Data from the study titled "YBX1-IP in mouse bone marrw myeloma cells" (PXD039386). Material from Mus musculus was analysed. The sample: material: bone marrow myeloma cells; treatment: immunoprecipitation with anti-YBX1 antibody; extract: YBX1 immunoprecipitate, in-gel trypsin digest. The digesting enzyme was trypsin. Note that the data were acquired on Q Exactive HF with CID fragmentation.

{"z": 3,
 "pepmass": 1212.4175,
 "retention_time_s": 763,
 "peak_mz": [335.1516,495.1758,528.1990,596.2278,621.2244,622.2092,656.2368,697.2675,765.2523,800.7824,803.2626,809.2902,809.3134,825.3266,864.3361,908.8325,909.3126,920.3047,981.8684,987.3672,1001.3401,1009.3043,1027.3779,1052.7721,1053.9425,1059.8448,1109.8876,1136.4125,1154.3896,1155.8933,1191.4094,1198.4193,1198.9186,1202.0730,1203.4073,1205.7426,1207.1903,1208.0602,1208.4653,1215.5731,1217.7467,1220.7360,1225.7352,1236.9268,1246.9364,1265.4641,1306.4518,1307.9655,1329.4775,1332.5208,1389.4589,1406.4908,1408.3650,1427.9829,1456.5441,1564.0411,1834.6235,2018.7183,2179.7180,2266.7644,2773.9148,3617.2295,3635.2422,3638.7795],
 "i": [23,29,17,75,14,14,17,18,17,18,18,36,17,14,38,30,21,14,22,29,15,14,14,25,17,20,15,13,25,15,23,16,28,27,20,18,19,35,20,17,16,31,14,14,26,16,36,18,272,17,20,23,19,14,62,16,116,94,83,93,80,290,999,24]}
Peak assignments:
335.1516: y2
495.1758: y3
596.2278: y4
656.2368: y10-H2O^2
697.2675: y5
765.2523: b7
800.7824: y12-NH3^2
809.2902: y12^2
825.3266: y6
864.3361: b8
909.3126: y14-NH3^2
1001.3401: y16-H2O^2
1198.4193: y19^2
1198.9186: y19^2 iso1
1306.4518: y21^2
1329.4775: y10
1834.6235: y14
2179.7180: y17
2266.7644: y18
3635.2422: prec
Interpretation: VNSC[Carbamidomethyl]C[Carbamidomethyl]GSVC[Carbamidomethyl]SEESC[Carbamidomethyl]GQGC[Carbamidomethyl]C[Carbamidomethyl]QPSC[Carbamidomethyl]C[Carbamidomethyl]QTTC[Carbamidomethyl]C[Carbamidomethyl]R
Match confidence: probable, 90%
Other possibilities: none close
Chemical formula: C129H211N47O56S10; Monoisotopic mass: 3634.2315 Da; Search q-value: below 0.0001; Source protein: Keratin associated protein 4-1 (Krtap4-1, Q3UUY3); Protein positions: 2-31; Protein's organism: Mus musculus; Neutral mass: 3634.231 Da; Order taken from the database: V1-S7, S10-E11, C14-Q16, G17-C18, C19-Q20, P21-C24, C29-R30